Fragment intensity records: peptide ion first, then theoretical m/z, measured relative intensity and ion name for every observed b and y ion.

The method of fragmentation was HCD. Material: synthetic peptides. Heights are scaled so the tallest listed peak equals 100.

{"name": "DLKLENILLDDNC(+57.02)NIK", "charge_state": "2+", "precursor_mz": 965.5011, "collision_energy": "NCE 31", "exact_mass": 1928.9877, "masses": [147.113,229.118,260.197,357.213,374.240,470.297,534.270,599.340,648.313,713.383,763.340,778.885,826.467,851.446,878.367,892.448,907.988,939.551,991.451,1052.635,1104.535,1217.620,1282.689,1331.662,1460.705,1573.789], "heights": [10,6,5,5,10,33,5,20,21,10,25,3,25,35,36,4,20,16,53,4,100,19,3,36,37,26], "label": ["y1+","b2+","y2+","b3+","y3+","b4+","y4+","b5+","y5+","b6+","y6+","b13++","b7+","y14++","y7+","b15++","y15++","b8+","y8+","b9+","y9+","y10+","b11+","y11+","y12+","y13+"]}

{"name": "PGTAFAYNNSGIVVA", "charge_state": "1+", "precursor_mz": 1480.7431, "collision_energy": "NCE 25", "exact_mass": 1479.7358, "masses": [474.235,545.272,708.335,773.415,822.378,1007.516,1023.453,1080.474,1154.584,1193.559,1225.621,1292.627,1391.695], "heights": [2,4,14,8,12,6,13,7,4,68,2,78,100], "label": ["b5+","b6+","b7+","y8+","b8+","y10+","b10+","b11+","y11+","b12+","y12+","b13+","b14+"]}

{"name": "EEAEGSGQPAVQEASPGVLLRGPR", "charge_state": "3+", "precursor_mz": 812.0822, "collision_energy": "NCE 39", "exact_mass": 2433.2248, "masses": [175.119,259.092,272.172,329.193,330.130,482.806,485.294,526.322,561.841,598.378,626.362,690.391,711.462,739.926,775.444,810.531,823.970,867.552,888.000,916.510,960.026,964.605,988.537,1051.637,1053.059,1088.577,1122.674,1153.098,1251.717,1379.775,1478.844,1646.934], "heights": [9,32,6,18,15,13,3,7,21,2,10,21,3,16,12,1,100,2,4,19,8,14,28,8,7,8,9,1,5,6,1,2], "label": ["y1+","b2+","y2+","y3+","b3+","y9++","y4+","y10++","y11++","y5+","y12++","y13++","y6+","y14++","y15++","y7+","y16++","y8+","y17++","y18++","y19++","y9+","y20++","y10+","y21++","y22++","y11+","y23++","y12+","y13+","y14+","y16+"]}

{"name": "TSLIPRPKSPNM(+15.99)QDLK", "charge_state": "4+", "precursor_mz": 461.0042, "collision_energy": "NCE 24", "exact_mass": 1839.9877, "masses": [147.113,189.087,260.197,302.171,415.255,431.210,474.726,476.254,503.282,513.949,527.940,551.643,580.654,587.300,650.318,713.877,770.419,791.406], "heights": [6,22,44,3,1,3,2,16,1,20,5,91,100,1,2,54,7,2], "label": ["y1+","b2+","y2+","b3+","b4+","y7++","y8++","y12+++","y4+","y13+++","b14+++","y14+++","y15+++","y10++","y5+","y12++","y13++","b14++"]}

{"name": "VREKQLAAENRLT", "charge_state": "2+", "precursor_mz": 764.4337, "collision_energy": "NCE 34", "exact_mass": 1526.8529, "masses": [256.177,385.219,503.294,513.314,648.363,703.373,704.905,774.410,825.494,887.495,1015.553,1025.574,1143.648,1272.691], "heights": [25,12,50,12,100,12,25,25,25,25,25,38,12,25], "label": ["b2+","b3+","y4+","b4+","b11++","y6+","b12++","y7+","b7+","y8+","y9+","b9+","y10+","y11+"]}

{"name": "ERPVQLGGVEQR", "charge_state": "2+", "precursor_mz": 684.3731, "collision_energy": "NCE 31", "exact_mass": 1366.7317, "masses": [175.119,286.151,303.178,533.288,541.801,588.310,610.331,619.852,645.331,723.415,758.416,780.436,837.458,886.474,936.526,985.543,1065.569,1082.595,1193.627], "heights": [17,50,66,2,13,3,3,100,24,4,18,6,7,18,15,2,69,92,12], "label": ["y1+","b2+","y2+","b10++","y10++","y5+","b5+","y11++","y6+","b6+","y7+","b7+","b8+","y8+","b9+","y9+","b10+","y10+","b11+"]}